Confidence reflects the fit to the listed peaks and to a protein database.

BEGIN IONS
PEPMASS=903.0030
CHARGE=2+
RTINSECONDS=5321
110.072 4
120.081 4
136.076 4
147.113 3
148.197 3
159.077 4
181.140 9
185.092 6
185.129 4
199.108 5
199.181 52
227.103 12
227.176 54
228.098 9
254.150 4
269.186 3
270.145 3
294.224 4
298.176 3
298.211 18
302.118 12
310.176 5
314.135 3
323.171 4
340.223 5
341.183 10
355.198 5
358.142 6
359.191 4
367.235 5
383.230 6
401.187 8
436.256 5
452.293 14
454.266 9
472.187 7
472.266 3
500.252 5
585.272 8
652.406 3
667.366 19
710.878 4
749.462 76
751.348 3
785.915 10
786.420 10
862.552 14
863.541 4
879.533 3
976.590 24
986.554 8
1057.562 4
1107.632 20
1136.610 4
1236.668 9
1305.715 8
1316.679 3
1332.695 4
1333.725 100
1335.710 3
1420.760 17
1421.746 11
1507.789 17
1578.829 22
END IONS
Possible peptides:
1. IIASSPEMNLPTVSALR(+6.02)	near certain, 99%
Mods: a heavy SILAC label on R17 | Molecular formula: C72[13C]6H135N21O25S | Precursor mass error: +3.0 ppm | Intensity explained: 76% | Bond coverage: 13 of 16 | Observed mass: 1803.991 Da | Order not shown by the fragments: T12-V13, S14-A15
Ions assigned:
1333.725,y12
749.462,y7
227.176,b2
199.181,a2
976.590,y9
1578.829,y15
1107.632,y10
667.366,y12^2+
298.211,b3
1420.760,y13
1507.789,y14
452.293,y4
862.552,y8
227.103,int. PE
454.266,b5-H2O
181.140,y1
1236.668,y11
585.272,int. PEMNL
472.187,int. PEMN
358.142,int. PEM
185.092,int. SP
367.235,b4-H2O
199.108,int. PT
159.077,int. AS
185.129,int. IA
359.191,int. IASS
710.878,y13^2+
294.224,y2
298.176,int. PTV
652.406,y6
1335.710,b13-H2O
314.135,int. SPE

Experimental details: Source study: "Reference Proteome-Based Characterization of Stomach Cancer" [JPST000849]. This sample is of Homo sapiens origin. Recorded for this sample: strain: SNU-1; material: cells; health: stomach cancer; fraction: fraction 7. Proteins were digested with trypsin. Fragmentation: HCD; instrument: Q Exactive.